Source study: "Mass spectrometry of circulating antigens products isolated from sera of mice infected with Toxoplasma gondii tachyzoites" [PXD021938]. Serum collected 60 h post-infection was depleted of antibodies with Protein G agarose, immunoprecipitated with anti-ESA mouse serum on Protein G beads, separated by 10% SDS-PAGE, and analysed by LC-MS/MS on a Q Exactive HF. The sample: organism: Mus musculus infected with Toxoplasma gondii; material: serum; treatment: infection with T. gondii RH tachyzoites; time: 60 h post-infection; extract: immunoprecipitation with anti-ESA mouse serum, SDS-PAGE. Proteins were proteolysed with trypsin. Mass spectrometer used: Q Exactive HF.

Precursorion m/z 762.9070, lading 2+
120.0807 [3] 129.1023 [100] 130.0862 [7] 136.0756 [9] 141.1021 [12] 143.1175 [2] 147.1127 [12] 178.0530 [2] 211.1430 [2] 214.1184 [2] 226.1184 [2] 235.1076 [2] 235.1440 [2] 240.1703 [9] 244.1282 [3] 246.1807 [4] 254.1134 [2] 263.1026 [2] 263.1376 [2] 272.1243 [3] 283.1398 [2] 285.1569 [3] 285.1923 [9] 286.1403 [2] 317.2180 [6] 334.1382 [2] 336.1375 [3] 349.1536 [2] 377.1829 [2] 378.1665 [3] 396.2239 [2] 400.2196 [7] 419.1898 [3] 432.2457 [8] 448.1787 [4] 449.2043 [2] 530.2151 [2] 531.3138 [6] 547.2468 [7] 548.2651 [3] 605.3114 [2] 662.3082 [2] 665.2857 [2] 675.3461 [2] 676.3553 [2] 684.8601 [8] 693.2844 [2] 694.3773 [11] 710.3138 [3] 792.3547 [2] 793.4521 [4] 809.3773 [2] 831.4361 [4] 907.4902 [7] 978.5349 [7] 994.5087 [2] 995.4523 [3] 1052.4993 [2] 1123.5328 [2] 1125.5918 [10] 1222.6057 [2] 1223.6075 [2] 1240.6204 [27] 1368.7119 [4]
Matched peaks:
- 147.11: y1
- 246.18: y2
- 317.22: y3
- 432.25: y4
- 531.31: y5
- 694.38: y6
- 793.45: y7
- 907.49: y8
- 978.53: y9
- 1125.59: y10
- 1240.62: y11
- 1368.71: y12
- 684.86: y12^2+
- 285.19: b2
- 400.22: b3
- 831.44: b7
- 994.51: b8
- 130.09: y1-NH3
- 1222.61: y11-H2O
- 129.10: a1
- 214.12: int(NV)
- 235.11: int(DF-CO)
- 235.14: int(VY-CO)
- 244.13: int(KD)
- 263.10: int(DF)
- 263.14: int(VY)
- 285.16: int(ANV)
- 286.14: int(VDA)
- 334.14: int(DFA)
- 377.18: int(NVY)
- 378.17: int(YVD)
- 449.20: int(YVDA)
- 120.08: imm(F)
- 136.08: imm(Y)
- 1223.61: y11-H2O 13C
Hits:
* (cam)-VKDFANVYVDAVK (very likely)
Explained intensity: 77%
Measured neutral mass: 1523.799 Da